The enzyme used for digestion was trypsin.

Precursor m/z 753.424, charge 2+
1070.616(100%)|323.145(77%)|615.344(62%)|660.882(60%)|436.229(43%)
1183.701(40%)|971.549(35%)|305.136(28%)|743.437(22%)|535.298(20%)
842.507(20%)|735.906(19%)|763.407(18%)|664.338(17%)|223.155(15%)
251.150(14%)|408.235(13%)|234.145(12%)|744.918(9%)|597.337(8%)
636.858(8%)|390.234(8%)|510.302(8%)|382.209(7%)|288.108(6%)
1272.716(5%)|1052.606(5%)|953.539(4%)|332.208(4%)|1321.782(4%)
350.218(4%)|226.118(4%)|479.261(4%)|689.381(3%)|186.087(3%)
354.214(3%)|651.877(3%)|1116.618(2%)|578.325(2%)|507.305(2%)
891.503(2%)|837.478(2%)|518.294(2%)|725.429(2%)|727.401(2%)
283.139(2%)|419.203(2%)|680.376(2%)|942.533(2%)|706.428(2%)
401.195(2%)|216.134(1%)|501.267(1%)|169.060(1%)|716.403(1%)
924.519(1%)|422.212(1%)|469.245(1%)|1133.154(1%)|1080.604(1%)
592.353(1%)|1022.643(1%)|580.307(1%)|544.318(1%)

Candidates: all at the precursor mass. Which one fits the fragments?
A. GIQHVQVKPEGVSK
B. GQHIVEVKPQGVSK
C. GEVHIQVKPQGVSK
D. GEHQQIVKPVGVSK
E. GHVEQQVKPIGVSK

B fits best.

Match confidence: 99%
Peak annotations: y2 (234.15); y4 (390.23); y5 (518.29); y6 (615.34); y7 (743.44); y8 (842.51); y9 (971.55); y10 (1070.62); y11 (1183.70); y11^2+ (592.35); y12^2+ (660.88); b2 (186.09); b3 (323.15); b4 (436.23); b5 (535.30); b6 (664.34); b7 (763.41); b7^2+ (382.21); b8 (891.50); b10 (1116.62); b12^2+ (636.86); b13^2+ (680.38); y2-H2O (216.13); y5-NH3 (501.27); y6-H2O (597.34); y7-H2O (725.43); y9-H2O (953.54); y10-H2O (1052.61); y12-H2O^2+ (651.88); y13-NH3^2+ (716.40); b2-NH3 (169.06); b3-H2O (305.14); b4-NH3 (419.20); a4 (408.24); a5 (507.31); precursor-NH3^2+ (744.92); internal HI-CO (223.16); internal PQ (226.12); internal HI (251.15); internal PQG (283.14); internal HIV (350.22); internal KPQ (354.21); internal HIVE (479.26)